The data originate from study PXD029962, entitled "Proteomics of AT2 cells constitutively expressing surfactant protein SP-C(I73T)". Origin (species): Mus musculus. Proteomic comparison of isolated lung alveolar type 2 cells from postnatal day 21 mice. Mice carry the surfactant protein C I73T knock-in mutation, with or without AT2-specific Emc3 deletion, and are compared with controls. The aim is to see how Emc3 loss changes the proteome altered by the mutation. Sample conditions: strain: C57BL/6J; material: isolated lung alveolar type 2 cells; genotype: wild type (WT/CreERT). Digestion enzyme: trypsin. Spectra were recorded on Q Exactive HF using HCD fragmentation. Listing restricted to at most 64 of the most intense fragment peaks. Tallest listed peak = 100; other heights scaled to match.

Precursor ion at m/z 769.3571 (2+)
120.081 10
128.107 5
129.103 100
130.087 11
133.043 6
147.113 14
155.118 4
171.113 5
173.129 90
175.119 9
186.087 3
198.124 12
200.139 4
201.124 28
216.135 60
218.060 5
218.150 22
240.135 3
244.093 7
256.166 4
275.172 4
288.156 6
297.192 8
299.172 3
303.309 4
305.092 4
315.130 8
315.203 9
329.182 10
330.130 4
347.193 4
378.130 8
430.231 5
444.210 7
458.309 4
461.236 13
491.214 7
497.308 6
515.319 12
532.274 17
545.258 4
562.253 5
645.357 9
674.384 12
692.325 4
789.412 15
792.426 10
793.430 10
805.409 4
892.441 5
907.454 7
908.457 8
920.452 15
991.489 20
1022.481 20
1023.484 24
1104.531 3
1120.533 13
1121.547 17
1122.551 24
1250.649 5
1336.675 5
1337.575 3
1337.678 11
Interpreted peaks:
175.119  y1 +R
458.309  y4 +ALV
674.384  y6 +SE
789.412  y7 +D
920.452  y8 +M
991.489  y9 +A
1120.533  y10 +E
1337.575  y12 +GC[+57.0215]
201.124  b2 +LS
240.135  b3-H2O
173.129  a2
305.092  internal SGC[+57.0215]
133.043  imm. C(cam)
Candidate sequences:
1) LSGC[+57.0215]EAMDSEALVR | 0.99
Mods: carbamidomethylation on C4; Chemical formula: C61H104N18O24S2; Matched intensity: 28%; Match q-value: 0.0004; Stretches of unproven order: L1-S2, G3-C4, S9-E10, A11-V13